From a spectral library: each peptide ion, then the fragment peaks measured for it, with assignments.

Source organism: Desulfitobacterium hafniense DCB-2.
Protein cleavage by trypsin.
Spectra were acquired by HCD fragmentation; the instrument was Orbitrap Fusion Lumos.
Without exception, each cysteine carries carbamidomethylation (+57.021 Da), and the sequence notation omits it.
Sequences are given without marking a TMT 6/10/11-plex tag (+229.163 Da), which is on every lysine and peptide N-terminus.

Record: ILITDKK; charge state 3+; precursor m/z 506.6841
157.135;4
158.132;3
159.135;4
173.152;3
175.158;3
176.162;7
185.131;3
186.155;2
188.162;8
199.183;4
227.178;2
230.173;94 = intact tag
298.216;2
315.263;24 = a1
342.275;2
343.259;36 = b1
367.275;46 = y2++
376.281;14 = y1
424.789;3 = y3++
428.349;3 = a2
456.344;26 = b2
475.314;11 = y4++
492.011;3
492.345;6
501.017;2
504.378;2
531.857;14 = y5++
569.430;11 = b3
571.889;2 = b6++
575.417;10
576.415;12
579.423;6
580.895;8
588.400;30 = y6++
644.943;13
645.444;16
658.950;2
670.479;3 = b4
671.951;5
672.452;8
680.463;41
680.962;100
691.444;2
733.544;5 = y2
785.507;16 = b5
791.494;4
792.493;6
795.501;2
848.572;2 = y3
904.579;3
905.580;5
949.621;7 = y4
1003.653;2
1017.665;5
1018.664;9
1021.672;4
1062.706;3 = y5
1130.750;2
1131.751;4
1185.764;3
1201.788;11
1202.791;13
1204.787;13
1209.801;6
Confidence in the match: very strong, 99%

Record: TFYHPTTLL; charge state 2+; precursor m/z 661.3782
110.072;30 = imm(H)
136.077;3 = imm(Y)
153.104;2
171.114;7 = int PT-CO
176.161;2
178.252;2
181.099;11 = int PT-H2O
185.094;3
187.146;8 = int TL-CO
199.110;6 = int PT
215.141;6 = int TL
230.172;6 = intact tag
235.121;5 = int HP
238.121;5
245.188;3 = y2
254.152;1
256.132;3
264.137;15
272.163;1
282.148;19 = int PTT-H2O
287.194;2
298.179;2
300.158;8 = int PTT
303.226;3 = a1
313.211;1
331.221;13 = b1
341.222;1
367.237;1
367.717;2
375.714;5
385.248;3
389.712;22 = b4++
395.233;3
413.243;2 = int PTTL
434.264;2
438.239;2 = b5++
450.296;8 = a2
460.280;3 = b2-H2O
465.760;4
466.750;2
474.765;1
477.307;1
478.291;42 = b2
479.758;14 = b6-H2O++
488.763;4 = b6++
495.318;3
508.268;7
516.284;2
517.274;2
521.276;20
525.290;1
530.282;7 = b7-H2O++
539.287;2 = b7++
544.339;3 = y5
586.825;1 = b8-H2O++
597.329;1
613.360;28 = a3
620.288;1
623.345;1 = b3-H2O
641.355;100 = b3
734.426;3
750.420;38 = a4
760.404;1 = b4-H2O
778.415;66 = b4
Confidence in the match: very strong, 99%

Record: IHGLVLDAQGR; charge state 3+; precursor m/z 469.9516
100.113;5
110.072;63 = imm(H)
116.072;5
120.082;5
143.119;8
158.094;10 = y1-NH3
159.078;5 = int DA-CO
166.062;4
175.121;17 = y1
178.250;10
178.256;6
185.167;8
187.073;6 = int DA
195.089;6 = int HG
200.105;9 = int AQ
201.125;5 = int LD-CO
215.116;5 = y2-NH3
226.665;35
229.120;8 = int LD
230.172;48 = intact tag
232.143;11 = y2
240.663;80 = b2++
248.183;7
255.176;19
263.141;18
269.173;78 = b3++
287.194;8
311.719;50
315.262;24 = a1
325.165;4
325.716;16 = b4++
326.149;6
329.241;5
330.245;6
330.709;5
343.176;7 = y3-NH3
343.258;36 = b1
345.155;6
360.202;9 = y3
361.253;7
367.233;15
375.251;4 = b5++
376.280;5
400.279;17
414.213;5 = y4-NH3
431.240;80 = y4
446.319;10
452.323;5 = a2
464.229;6
480.318;33 = b2
509.345;5 = a3
537.340;100 = b3
546.268;64 = y5
560.312;8
562.312;4
563.299;5
594.286;5
622.430;17 = a4
630.372;6
650.425;36 = b4
659.353;65 = y6
711.430;14
749.494;6 = b5
758.422;26 = y7
Confidence in the match: very strong, 99%

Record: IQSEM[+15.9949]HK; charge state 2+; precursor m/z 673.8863
100.113;2
105.182;2
109.828;2
110.072;5 = imm(H)
110.122;2
116.072;5
119.066;2
124.007;2
132.871;2
135.517;2
136.077;3
141.095;2
158.137;3
166.919;2
173.130;4
178.251;29
178.257;5
179.221;2
191.997;2
197.531;3
219.050;3
230.172;52 = intact tag
230.180;4
273.215;6
301.246;3
315.262;18 = a1
322.726;3
343.257;19 = b1
360.260;4
376.279;15 = y1
396.819;3
401.405;3
450.887;4
471.318;13 = b2
507.747;7
513.340;14 = y2
520.250;3
558.349;4 = b3
596.378;6 = y3-CH4SO
598.868;3
602.689;3
616.718;4
632.875;3
639.122;3
641.885;100 = precursor-CH4SO++
659.399;13 = a4
666.371;6
687.394;16 = b4
725.425;7 = y4-CH4SO
770.430;11 = b5-CH4SO
812.452;10 = y5-CH4SO
853.480;18
904.849;3
907.488;8 = b6-CH4SO
922.503;4
923.486;4
925.504;3
940.514;9 = y6-CH4SO
977.428;3
1053.598;9
1124.636;21
1125.636;29
1128.643;18
1303.027;4
Confidence in the match: very strong, 99%

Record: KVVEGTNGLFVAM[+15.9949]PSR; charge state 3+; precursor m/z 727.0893
120.082;34 = imm(F)
158.094;11 = y1-NH3
173.151;7
175.121;38 = y1
178.251;27
185.094;9 = int PS
188.161;8
202.120;8
219.151;12 = int FV-CO
230.172;71 = intact tag
245.127;14 = y2-NH3
247.146;8 = int FV
247.199;8
270.122;7
280.223;31
285.158;7 = int NGL
294.220;27 = b1++
316.164;13
318.184;12 = int GLF
329.757;44
342.180;42 = y3-NH3
343.755;27 = b2++
357.191;43
359.207;30 = y3
379.292;24
393.290;24 = b3++
425.218;13
430.306;8
432.316;8
433.314;8
442.245;15 = y4-CH4SO
443.815;13
457.812;41 = b4++
486.323;22 = b5++
513.282;31 = y5-CH4SO
514.835;7
522.850;25
527.842;9 = b6-H2O++
536.847;19 = b6++
559.439;9 = a1
577.281;8 = y5
579.871;14
584.864;13 = b7-H2O++
587.433;23 = b1
593.868;46 = b7++
612.352;34 = y6-CH4SO
622.380;100 = b8++
656.413;13
664.924;14
670.410;10 = b9-NH3++
678.923;28 = b9++
686.502;17 = b2
752.457;14 = b10++
759.421;44 = y7-CH4SO
785.572;11 = b3
872.504;10 = y8-CH4SO
914.616;10 = b4
929.527;20 = y9-CH4SO
979.565;13
1043.571;14 = y10-CH4SO
1201.641;18 = y12-CH4SO
1243.748;14 = b8
1330.683;12 = y13-CH4SO
1429.753;10 = y14-CH4SO
Confidence in the match: very strong, 99%

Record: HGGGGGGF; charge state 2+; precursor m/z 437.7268
101.072;2
110.072;11 = imm(H)
115.051;4 = int GG
116.072;2
120.082;100 = imm(F)
149.061;2
166.088;97 = y1
170.122;10
172.073;4 = int GGG
173.151;8
175.121;2
175.158;2
176.161;4
177.104;25
178.251;5
184.073;2
184.120;11
186.155;2
188.161;2
198.633;6
210.089;2
212.631;13
223.110;26 = y2
227.144;5
229.095;3 = int GGGG
230.172;52 = intact tag
234.152;9
241.142;31
245.183;5
247.199;2
248.150;6
255.655;5
269.653;63 = b4++
275.195;2
280.132;2 = y3
284.167;14
289.159;3 = b5-H2O++
298.164;87 = b5++
305.664;12
312.677;12
317.670;3 = b6-H2O++
326.675;24 = b6++
330.237;2
339.238;15 = a1
353.217;2
355.186;2 = b7++
358.232;8
367.233;30 = b1
376.280;10
424.255;10 = b2
453.281;3 = a3
473.333;11
481.277;14 = b3
495.293;2
510.304;7 = a4
538.299;18 = b4
567.325;11 = a5
595.320;27 = b5
610.320;8
624.347;18 = a6
652.342;28 = b6
681.369;16 = a7
709.364;18 = b7
727.375;2
Confidence in the match: very strong, 99%